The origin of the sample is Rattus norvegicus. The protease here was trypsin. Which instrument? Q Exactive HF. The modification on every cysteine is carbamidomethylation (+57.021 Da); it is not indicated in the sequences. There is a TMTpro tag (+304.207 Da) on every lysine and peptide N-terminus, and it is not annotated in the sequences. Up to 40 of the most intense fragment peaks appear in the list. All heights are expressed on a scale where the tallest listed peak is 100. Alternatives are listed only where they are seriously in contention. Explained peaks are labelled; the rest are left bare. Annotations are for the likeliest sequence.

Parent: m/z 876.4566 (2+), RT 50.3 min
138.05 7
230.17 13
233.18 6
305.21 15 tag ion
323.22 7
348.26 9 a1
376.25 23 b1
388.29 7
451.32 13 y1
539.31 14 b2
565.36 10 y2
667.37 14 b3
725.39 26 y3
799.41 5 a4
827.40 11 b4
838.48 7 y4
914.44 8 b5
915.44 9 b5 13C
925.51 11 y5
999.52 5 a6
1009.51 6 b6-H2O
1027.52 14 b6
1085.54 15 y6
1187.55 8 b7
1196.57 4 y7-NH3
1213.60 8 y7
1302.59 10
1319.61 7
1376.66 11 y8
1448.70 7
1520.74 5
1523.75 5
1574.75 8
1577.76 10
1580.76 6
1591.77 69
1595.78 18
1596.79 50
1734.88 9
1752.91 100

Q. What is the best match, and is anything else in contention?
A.
  AYQCSICNK, almost certain

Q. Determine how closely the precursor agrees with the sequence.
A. Error in ppm: -0.3 (calculated m/z 876.4569).